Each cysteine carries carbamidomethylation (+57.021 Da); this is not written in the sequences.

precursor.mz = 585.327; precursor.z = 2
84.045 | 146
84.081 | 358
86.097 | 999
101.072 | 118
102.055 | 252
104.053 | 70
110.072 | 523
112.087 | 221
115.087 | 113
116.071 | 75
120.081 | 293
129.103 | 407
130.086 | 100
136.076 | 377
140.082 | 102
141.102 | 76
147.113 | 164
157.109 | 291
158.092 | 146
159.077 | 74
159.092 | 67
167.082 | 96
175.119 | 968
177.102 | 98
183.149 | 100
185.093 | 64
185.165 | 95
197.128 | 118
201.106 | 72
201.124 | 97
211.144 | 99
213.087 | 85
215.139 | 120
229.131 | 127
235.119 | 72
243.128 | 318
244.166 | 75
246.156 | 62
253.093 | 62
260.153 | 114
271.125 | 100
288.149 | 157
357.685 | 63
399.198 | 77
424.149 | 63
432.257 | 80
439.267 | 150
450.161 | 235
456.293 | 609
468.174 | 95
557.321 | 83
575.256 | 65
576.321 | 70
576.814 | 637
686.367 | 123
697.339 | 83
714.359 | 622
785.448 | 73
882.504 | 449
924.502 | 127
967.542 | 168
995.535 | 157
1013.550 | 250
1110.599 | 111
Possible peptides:
1. RMPSLEPLAR | 99%
Theoretical neutral mass: 1168.6387 Da
Intensity explained: 62%
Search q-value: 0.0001
From protein: Endonuclease MutS2 (mutS2, Q1D4Q8)
Position in protein: 126-135
Species: Myxococcus xanthus
Neutral mass: 1168.639 Da
Assigned peaks:
84.045 imm(E-H2O)
86.097 imm(L/I)
102.055 imm(E)
104.053 imm(M)
112.087 imm(R-NH3)
157.109 y1-H2O
158.092 y1-NH3
167.082 int. PS-H2O
175.119 y1
183.149 int. PL-CO
185.093 int. PS
201.124 int. SL
211.144 int. PL
229.131 y2-NH3
246.156 y2
260.153 a2
271.125 b2-NH3
288.149 b2
357.685 b6++
439.267 y4-NH3
456.293 y4
576.321 prec-H2O++
576.814 prec-NH3++
686.367 a6
697.339 b6-NH3
714.359 b6
785.448 y7
882.504 y8
924.502 b8
967.542 a9
995.535 b9
1013.550 y9

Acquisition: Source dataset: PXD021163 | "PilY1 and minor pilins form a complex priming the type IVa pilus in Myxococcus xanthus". Organism of origin: Myxococcus xanthus DK 1622. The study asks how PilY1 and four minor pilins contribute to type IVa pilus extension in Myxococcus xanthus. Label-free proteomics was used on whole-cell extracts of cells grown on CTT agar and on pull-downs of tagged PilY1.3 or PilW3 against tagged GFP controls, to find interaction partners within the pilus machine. Protein digestion was performed with trypsin. Spectrometer: Q Exactive.